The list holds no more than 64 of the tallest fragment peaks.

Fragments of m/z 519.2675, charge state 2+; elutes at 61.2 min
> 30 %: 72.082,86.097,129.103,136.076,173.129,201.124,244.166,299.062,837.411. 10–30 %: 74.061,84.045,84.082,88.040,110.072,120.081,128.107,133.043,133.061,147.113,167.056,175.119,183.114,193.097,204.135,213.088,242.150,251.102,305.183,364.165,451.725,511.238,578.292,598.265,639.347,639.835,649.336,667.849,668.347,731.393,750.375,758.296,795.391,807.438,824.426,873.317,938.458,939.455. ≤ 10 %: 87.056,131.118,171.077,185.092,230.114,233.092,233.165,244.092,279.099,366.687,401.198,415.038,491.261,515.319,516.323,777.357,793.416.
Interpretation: VTSTASWTGK
Posterior probability: 0.99
Formula: C45H72N12O16; Precursor error: +1.5 ppm; Intensity explained: 36%; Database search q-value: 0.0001; Protein: Putative ATP-dependent RNA helicase YLR419W (YLR419W, Q06698); Organism: Saccharomyces cerevisiae; Precursor neutral mass: 1036.520 Da; Residues whose order the peaks leave open: none
Marked peaks:
72.08,imm. V
74.06,imm. T
84.08,imm. K-NH3
129.10,y1-H2O
147.11,y1
173.13,a2
183.11,b2-H2O
201.12,b2
204.14,y2
305.18,y3
366.69,y7-H2O^2
491.26,y4
578.29,y5
649.34,y6
750.38,y7
837.41,y8
938.46,y9

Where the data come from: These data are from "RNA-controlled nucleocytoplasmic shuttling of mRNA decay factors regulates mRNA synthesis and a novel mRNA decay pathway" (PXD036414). The sample is from Saccharomyces cerevisiae. FLAG-tagged Xrn1 interactome affinity purified from yeast, separated by SDS-PAGE, in-gel trypsin digestion, LC-MS/MS on Q Exactive. Proteolysis: trypsin. Acquired on Q Exactive with HCD.